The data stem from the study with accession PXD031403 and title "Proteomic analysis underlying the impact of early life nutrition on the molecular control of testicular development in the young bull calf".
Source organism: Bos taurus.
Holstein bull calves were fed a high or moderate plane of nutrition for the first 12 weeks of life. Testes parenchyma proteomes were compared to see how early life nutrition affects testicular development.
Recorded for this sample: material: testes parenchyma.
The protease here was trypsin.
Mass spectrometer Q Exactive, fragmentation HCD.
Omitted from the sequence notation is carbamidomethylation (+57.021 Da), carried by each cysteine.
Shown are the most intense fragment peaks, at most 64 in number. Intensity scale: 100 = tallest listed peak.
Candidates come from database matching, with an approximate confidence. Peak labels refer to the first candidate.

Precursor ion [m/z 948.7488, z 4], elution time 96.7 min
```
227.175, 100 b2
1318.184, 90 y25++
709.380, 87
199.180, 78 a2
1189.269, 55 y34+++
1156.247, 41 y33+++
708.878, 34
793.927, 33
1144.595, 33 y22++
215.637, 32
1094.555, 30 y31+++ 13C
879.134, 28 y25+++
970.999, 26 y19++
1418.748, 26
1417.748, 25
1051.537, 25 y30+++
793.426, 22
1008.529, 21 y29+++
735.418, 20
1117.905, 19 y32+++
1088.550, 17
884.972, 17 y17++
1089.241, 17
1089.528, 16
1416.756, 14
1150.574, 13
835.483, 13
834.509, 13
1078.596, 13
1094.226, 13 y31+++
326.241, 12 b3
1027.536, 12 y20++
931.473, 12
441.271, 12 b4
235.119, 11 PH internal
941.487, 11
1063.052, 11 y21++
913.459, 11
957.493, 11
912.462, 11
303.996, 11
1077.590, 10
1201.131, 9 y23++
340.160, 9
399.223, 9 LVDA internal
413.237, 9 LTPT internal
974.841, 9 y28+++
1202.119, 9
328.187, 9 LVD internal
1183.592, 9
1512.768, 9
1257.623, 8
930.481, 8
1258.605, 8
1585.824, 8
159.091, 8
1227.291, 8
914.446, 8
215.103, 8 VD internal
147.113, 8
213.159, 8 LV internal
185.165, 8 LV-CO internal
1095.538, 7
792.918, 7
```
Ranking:
- ILVDAQETTSVPHIYAIGDVAEGRPELTPTAIMAGR | 0.90
Modified residues: none | Chemical formula: C166H271N45O54S | Precursor error: +2.6 ppm | Backbone bonds with an ion: 14 of 35 | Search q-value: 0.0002 | Species: Bos taurus | Residues the ladder does not order: T9-V11, P12-H13, G18-D19, V20-R36